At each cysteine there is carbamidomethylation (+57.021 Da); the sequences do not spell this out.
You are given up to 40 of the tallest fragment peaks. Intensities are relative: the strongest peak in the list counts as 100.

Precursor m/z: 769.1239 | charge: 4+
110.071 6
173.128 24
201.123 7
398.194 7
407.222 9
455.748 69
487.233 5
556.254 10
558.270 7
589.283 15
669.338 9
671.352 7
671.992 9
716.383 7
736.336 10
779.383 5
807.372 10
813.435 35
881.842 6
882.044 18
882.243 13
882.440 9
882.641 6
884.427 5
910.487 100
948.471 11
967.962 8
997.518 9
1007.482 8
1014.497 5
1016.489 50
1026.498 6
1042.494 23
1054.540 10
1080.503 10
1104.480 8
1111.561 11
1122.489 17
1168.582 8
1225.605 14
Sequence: M(+15.99)AAAAAALS(-18.01)GAGTPPAGGGAGGGGAGGGGSPPGGWAVAR, 0.20; or M(+15.99)AAAAAALSGAGT(-18.01)PPAGGGAGGGGAGGGGSPPGGWAVAR, 0.10; or other, 0.70
Precursor neutral mass: 3072.466 Da
Peak annotations (top candidate): 407.222: y8(2+) | 455.748: y9(2+) | 556.254: b7-18 | 669.338: b8-18 | 716.383: y7 | 813.435: y8 | 884.427: b11 | 910.487: y9 | 967.962: y25(2+) | 997.518: y10 | 1007.482: y26-18(2+) | 1014.497: a13 | 1016.489: y26(2+) | 1042.494: b13 | 1054.540: y11 | 1111.561: y12 | 1168.582: y13 | 1225.605: y14

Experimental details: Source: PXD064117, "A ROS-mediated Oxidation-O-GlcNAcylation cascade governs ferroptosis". The sample was taken from Homo sapiens. Conditions of this sample: material: immunoprecipitated FOXK2 protein; extract: FOXK2 immunoprecipitation, S-Trap digest. Protein digestion was performed with trypsin. Acquisition details: instrument Orbitrap Fusion Lumos, fragmentation HCD.